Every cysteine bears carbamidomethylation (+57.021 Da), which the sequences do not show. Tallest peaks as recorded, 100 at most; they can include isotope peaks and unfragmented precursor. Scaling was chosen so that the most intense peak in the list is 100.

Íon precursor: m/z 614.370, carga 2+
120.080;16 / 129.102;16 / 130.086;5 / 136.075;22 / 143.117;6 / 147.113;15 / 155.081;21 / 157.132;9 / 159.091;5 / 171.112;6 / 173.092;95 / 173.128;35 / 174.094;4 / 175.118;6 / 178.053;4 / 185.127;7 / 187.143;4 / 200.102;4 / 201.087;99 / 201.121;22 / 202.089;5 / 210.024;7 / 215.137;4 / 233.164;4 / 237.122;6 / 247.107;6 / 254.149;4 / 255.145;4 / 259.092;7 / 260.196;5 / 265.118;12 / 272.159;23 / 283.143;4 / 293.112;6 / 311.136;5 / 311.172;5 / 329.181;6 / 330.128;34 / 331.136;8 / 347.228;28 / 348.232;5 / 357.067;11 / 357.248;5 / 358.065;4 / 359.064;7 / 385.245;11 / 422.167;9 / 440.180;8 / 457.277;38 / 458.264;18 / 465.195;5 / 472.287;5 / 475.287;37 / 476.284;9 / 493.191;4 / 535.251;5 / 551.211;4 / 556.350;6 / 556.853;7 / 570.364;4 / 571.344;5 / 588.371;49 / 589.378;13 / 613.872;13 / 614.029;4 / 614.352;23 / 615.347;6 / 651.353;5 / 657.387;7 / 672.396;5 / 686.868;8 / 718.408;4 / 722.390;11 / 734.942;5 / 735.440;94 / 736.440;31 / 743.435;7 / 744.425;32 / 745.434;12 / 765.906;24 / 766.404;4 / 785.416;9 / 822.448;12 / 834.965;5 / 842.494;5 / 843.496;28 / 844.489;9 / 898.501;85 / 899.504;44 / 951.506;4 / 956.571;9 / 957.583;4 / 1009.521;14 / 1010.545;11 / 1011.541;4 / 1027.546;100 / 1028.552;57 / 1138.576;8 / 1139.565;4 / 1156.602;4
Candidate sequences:
1. TVALVSSIPNVK, near certain, 99%
Modified residues: none
Chemical formula: C55H98N14O17
Theoretical neutral mass: 1226.7234 Da
Explained intensity: 17%
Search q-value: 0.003
Observed mass: 1226.725 Da
Assignments: 129.102 [y1-18]; 130.086 [y1-17]; 147.113 [y1]; 173.128 [a2]; 201.121 [b2]; 254.149 [b3-18]; 272.159 [b3]; 357.248 [a4]; 385.245 [b4]; 457.277 [y4]; 570.364 [y5]; 571.344 [b6]; 657.387 [y6]; 744.425 [y7]; 745.434 [y7 iso1]; 843.496 [y8]; 956.571 [y9]; 957.583 [y9 iso1]
Likely co-fragmented peptide: AEEYFIQSLK/2 at m/z 614.31, with 201.087 [b2]; 260.196 [y2]; 330.128 [b3]; 347.228 [y3]; 475.287 [y4]; 493.191 [b4]; 588.371 [y5]; 735.440 [y6]; 898.501 [y7]; 1027.546 [y8]

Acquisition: The peptides come from proteins digested with trypsin. Fragment spectra were generated by HCD and measured on LTQ Orbitrap Elite.